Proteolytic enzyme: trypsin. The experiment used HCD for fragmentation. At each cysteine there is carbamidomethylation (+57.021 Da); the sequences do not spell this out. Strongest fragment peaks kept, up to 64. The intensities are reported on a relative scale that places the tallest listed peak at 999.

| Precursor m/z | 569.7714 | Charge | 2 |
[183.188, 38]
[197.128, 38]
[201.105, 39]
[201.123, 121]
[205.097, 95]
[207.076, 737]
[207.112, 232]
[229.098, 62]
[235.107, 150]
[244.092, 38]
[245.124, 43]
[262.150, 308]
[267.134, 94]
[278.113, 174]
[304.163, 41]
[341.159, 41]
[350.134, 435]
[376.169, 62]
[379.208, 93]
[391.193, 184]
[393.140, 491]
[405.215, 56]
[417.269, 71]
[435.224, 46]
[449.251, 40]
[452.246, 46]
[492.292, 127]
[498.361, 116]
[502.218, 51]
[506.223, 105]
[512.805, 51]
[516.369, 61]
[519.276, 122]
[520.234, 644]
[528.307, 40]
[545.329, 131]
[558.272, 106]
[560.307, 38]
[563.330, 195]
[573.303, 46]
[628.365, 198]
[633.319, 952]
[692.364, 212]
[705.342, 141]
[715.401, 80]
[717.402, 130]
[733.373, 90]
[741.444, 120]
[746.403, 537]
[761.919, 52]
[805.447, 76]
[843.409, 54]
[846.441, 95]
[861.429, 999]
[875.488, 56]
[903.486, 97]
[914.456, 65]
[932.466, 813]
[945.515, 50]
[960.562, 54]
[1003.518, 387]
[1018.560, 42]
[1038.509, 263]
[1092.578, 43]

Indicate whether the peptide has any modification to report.
Yes. Modification(s): carbamylation on the N-terminus.

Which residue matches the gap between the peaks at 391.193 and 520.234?
Peak-to-peak difference 129.041; matches glutamate (E), residue mass 129.043.

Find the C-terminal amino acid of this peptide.
Arginine, symbol R.

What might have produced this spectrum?
#1 (+43.01)-YADLLEESR - 99%

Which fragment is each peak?
861.429: y7; 633.319: y5; 932.466: y8; 207.076: b1; 520.234: y4; 746.403: y6; 393.140: b3; 262.150: y2; 391.193: y3; 278.113: b2; 506.223: b4; 914.456: y8-H2O; 245.124: y2-NH3

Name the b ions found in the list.
b1, b2, b3 and b4.

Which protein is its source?
Gamma-taxilin (TXLNG, Q9NUQ3), residues 163 to 171.

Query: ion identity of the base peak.
You are looking at y7 at m/z 861.429, which corresponds to the last 7 residues (DLLEESR), charge 1+.

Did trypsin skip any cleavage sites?
None present.